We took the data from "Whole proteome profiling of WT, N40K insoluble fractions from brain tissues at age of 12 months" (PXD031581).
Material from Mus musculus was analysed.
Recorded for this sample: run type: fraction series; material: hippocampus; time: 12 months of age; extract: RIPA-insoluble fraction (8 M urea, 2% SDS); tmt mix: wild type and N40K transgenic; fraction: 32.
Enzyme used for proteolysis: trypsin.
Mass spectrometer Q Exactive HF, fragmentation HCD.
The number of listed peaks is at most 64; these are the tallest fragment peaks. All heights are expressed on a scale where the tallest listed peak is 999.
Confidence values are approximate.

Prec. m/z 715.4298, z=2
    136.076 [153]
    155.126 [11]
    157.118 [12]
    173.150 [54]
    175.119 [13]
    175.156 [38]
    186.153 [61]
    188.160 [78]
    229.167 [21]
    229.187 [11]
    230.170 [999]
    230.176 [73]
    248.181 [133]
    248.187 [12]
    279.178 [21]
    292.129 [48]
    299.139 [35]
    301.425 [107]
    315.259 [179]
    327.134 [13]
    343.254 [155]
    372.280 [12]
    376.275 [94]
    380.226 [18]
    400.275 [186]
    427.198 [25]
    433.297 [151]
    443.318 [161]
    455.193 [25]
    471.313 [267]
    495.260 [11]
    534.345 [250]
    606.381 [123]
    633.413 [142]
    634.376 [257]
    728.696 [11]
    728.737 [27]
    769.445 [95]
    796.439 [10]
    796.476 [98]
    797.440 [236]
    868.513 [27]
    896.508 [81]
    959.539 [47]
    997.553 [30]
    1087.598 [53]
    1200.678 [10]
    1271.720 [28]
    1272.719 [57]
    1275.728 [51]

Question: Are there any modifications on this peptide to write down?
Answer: Yes. To be listed: a TMT 6/10/11-plex tag on the N-terminus and a TMT 6/10/11-plex tag on K9.

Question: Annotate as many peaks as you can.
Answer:
| m/z | ion |
|---|---|
| 136.076 | imm. Y |
| 230.170 | whole tag |
| 292.129 | internal GAY |
| 299.139 | internal YY-CO |
| 315.259 | a1 |
| 327.134 | internal YY |
| 343.254 | b1 |
| 372.280 | a2 |
| 376.275 | y1 |
| 400.275 | b2 |
| 433.297 | y2 |
| 443.318 | a3 |
| 455.193 | internal GAYY |
| 471.313 | b3 |
| 534.345 | y3 |
| 606.381 | a4 |
| 633.413 | y4 |
| 634.376 | b4 |
| 769.445 | a5 |
| 796.476 | y5 |
| 797.440 | b5 |
| 868.513 | a6 |
| 896.508 | b6 |
| 959.539 | y6 |
| 997.553 | b7 |
| 1087.598 | y8 |

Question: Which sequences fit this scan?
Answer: [+229.1629]-LGAYYVTGK[+229.1629]
P(correct): 99%

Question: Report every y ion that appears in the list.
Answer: y1, y2, y3, y4, y5, y6 and y8.

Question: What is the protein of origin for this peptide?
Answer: Cytochrome c oxidase assembly factor 7 (Coa7, Q921H9), residues 74 to 82.

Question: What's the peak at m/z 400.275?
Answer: For m/z 400.275, the assignment is b2: the first 2 residues (LG), charge 1+.

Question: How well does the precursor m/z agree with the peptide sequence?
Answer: m/z calculated: 715.4264. Resulting error: +4.8 ppm.